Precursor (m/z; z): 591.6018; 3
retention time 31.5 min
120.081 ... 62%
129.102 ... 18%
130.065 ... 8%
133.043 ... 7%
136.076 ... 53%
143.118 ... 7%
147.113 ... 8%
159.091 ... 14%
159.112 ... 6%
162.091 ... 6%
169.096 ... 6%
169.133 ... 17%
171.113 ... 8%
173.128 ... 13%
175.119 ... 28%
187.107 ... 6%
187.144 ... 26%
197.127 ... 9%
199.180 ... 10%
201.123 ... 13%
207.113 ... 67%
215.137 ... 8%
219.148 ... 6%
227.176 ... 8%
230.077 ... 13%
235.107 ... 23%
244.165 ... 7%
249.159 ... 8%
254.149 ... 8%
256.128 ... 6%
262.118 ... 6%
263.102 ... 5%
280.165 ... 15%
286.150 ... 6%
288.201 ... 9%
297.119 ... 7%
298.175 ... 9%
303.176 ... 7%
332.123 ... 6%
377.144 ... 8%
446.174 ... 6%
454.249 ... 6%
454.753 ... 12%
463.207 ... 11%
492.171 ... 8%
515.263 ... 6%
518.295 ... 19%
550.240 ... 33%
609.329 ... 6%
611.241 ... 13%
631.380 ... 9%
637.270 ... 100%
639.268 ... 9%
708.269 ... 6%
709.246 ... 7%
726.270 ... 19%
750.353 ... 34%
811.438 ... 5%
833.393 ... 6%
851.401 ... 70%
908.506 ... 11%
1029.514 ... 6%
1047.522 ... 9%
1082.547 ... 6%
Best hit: SFDNFDPVTLSSC[+57.0215]QR
Est. probability: 0.99
Modified residues: carbamidomethylation on C13; Monoisotopic mass: 1771.7835 Da; Mass error: +0.0 ppm; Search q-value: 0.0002; Protein: Pappalysin-1 (PAPPA, Q13219); Taxon: Homo sapiens; Measured neutral mass: 1771.784 Da
Fragment annotation: 175.119 = y1; 303.176 = y2; 463.207 = y3; 550.240 = y4; 637.270 = y5; 750.353 = y6; 851.401 = y7; 1047.522 = y9; 235.107 = b2; 611.241 = b5; 726.270 = b6; 286.150 = y2-NH3; 833.393 = y7-H2O; 1029.514 = y9-H2O; 515.263 = y9-H2O++; 332.123 = b3-H2O; 709.246 = b6-NH3; 207.113 = a2; 169.133 = PV-CO internal; 173.128 = VT-CO internal; 187.144 = TL-CO internal; 197.127 = PV internal; 201.123 = VT internal; 215.137 = TL internal; 230.077 = DN internal; 262.118 = NF internal; 263.102 = FD internal; 280.165 = PVT-H2O internal; 298.175 = PVT internal; 377.144 = FDN internal; 492.171 = DNFD internal; 120.081 = imm. F; 133.043 = imm. C(cam)

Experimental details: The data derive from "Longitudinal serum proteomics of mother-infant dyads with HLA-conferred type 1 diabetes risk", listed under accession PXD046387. The sample was sourced from Homo sapiens. Experimental condition: material: serum; clinical group: HLA-conferred type 1 diabetes risk; time: time of delivery. Digestion protease: trypsin. Which instrument and fragmentation? Q Exactive HF and HCD.